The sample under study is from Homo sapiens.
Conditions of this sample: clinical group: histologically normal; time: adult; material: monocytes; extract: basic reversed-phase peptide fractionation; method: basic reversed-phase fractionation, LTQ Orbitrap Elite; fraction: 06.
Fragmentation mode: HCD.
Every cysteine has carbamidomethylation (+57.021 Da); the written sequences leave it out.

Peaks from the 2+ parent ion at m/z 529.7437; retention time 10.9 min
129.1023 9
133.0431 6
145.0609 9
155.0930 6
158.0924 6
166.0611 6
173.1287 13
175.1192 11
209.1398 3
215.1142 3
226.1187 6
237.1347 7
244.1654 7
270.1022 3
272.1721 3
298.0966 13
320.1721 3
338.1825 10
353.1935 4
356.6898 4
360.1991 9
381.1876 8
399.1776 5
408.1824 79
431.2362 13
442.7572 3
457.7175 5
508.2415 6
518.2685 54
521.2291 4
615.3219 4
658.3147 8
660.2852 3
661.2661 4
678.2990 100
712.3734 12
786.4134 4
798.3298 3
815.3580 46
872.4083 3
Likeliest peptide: [Carbamyl]-TVHCSAGAGR
Confidence in the match: near certain
Chemical formula: C40H67N17O15S
Precursor error: +0.5 ppm
Matched intensity: 80%
Cleavages seen: 7 of 9
Neutral mass: 1057.473 Da
Order not fixed by the main ion series: G7-G9
What each peak is: C(cam) immonium = 133.0431, b1 = 145.0609, y1-NH3 = 158.0924, y1 = 175.1192, VH-CO internal = 209.1398, y2-NH3 = 215.1142, b2-H2O = 226.1187, VH internal = 237.1347, HC-CO internal = 270.1022, HC internal = 298.0966, a3 = 353.1935, y4 = 360.1991, b3 = 381.1876, y8-H2O 2+ = 399.1776, y8 2+ = 408.1824, y5 = 431.2362, y9 2+ = 457.7175, y6 = 518.2685, prec-NH3 2+ = 521.2291, y7-H2O = 660.2852, y7-NH3 = 661.2661, y7 = 678.2990, y8-NH3 = 798.3298, y8 = 815.3580